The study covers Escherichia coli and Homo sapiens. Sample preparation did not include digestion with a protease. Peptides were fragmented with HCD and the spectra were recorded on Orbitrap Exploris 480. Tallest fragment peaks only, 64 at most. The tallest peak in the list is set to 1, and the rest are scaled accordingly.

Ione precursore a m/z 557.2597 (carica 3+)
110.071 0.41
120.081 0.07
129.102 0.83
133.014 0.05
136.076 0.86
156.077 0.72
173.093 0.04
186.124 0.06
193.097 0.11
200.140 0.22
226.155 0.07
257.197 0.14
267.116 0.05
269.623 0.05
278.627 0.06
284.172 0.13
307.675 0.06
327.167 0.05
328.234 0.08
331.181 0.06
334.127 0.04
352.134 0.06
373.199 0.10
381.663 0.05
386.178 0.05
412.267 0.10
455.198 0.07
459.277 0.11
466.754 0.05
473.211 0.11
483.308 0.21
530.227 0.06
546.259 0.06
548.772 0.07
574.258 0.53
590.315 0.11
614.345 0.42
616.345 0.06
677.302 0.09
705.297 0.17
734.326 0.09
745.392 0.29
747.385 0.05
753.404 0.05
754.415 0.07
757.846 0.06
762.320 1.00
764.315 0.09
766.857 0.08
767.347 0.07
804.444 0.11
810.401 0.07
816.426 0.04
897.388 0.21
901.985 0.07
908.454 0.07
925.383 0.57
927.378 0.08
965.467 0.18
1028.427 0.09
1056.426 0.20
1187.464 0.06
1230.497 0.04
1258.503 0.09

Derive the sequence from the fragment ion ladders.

Taking the precursor at m/z 557.2597 with its charge of 3+, we get a neutral mass of 1668.757 Da.

Starting from water plus a proton (19.018), the y series reads from the C-terminus:
y1 156.077: +137.059 = H
y2 284.172: +128.095 = K
y3 412.267: +128.095 = K
y4 483.308: +71.041 = A
y5 614.345: +131.037 = M
y6 745.392: +131.047 = M
y7 908.454: +163.062 = Y
y8 965.467: +57.013 = G
The whole peptide (MH+) lies 704.30 above the last y ion, matching residues left unassigned

From a start of one proton (1.007), the b ions read from the N-terminal end:
b? 386.178: +385.171 = residues left unassigned
b? 473.211: +87.033 = S
b? 574.258: +101.047 = T
b? 705.297: +131.039 = M
b? 762.320: +57.023 = G
b? 925.383: +163.063 = Y
b? 1056.426: +131.043 = M
b? 1187.464: +131.038 = M
b? 1258.503: +71.039 = A
Beyond the last b ion, up to the whole peptide (MH+, less water): 393.25 = residues left unassigned

Reading, N- to C-terminus: <gap 385.171>STMGYMMAKKH (unresolved stretches are given as masses).

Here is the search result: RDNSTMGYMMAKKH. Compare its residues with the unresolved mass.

Gap 385.171 -> RDN (385.171)
The peptide's calculated mass is 1668.753 Da.

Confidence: 0.99
Peak assignments: y1 (156.077), y2 (284.172), y3 (412.267), y4 (483.308), y5 (614.345), y5++ (307.675), y6 (745.392), y6++ (373.199), y7 (908.454), y8 (965.467), b3 (386.178), b4 (473.211), b5 (574.258), b6 (705.297), b7 (762.320), b7++ (381.663), b8 (925.383), b9 (1056.426), b10 (1187.464), b11 (1258.503), b13++ (757.846), b4-H2O (455.198), b5-H2O++ (278.627), a5 (546.259), a6 (677.302), a7 (734.326), a8 (897.388), a9 (1028.427), internal-AK (200.140), internal-KK (257.197), internal-AKK (328.234), internal-MAK (331.181), internal-MMA (334.127), internal-MGY (352.134), internal-MAKK (459.277), Imm-H (110.071), Imm-Y (136.076)